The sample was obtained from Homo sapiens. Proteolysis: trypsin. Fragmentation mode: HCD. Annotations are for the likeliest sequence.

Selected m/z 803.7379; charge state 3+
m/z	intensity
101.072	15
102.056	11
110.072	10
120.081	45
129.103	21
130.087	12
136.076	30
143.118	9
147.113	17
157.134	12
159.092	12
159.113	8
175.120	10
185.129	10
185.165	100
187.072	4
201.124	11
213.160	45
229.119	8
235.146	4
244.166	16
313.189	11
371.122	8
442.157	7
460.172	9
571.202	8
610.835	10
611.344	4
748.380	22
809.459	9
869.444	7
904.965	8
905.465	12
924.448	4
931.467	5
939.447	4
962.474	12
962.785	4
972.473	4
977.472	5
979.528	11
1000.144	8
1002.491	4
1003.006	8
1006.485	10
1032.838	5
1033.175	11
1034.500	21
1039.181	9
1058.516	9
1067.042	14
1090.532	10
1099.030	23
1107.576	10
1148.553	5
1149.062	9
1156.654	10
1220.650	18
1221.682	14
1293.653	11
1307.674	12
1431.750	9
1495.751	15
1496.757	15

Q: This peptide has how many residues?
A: Residues: 21.

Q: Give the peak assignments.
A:
y(1)	147.113
y(6)	809.459
y(9)	1220.650
y(9)++	610.835
y(10)	1307.674
y(12)	1495.751
y(12)++	748.380
y(14)++	869.444
y(15)++	904.965
y(16)++	962.474
y(18)++	1034.500
y(19)++	1099.030
y(20)++	1148.553
b(2)	213.160
y(1)-H2O	129.103
y(1)-NH3	130.087
y(9)-CH4SO	1156.654
y(12)-CH4SO	1431.750
y(19)-NH3++	1090.532
a(2)	185.165
EG internal	187.072
VE-CO internal	201.124
VE internal	229.119
imm(Q)	101.072
imm(E)	102.056
imm(F)	120.081
imm(W)	159.092
y(15)++ isotope	905.465
y(20)++ isotope	1149.062
y(12) isotope	1496.757

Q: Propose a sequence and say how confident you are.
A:
- IVEGSDAEIGMSPWQVM(+15.99)LFRK: 0.99

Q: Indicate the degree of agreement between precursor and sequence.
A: The error is +2.1 ppm relative to the theoretical m/z of 803.7362.

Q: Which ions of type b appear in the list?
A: b2.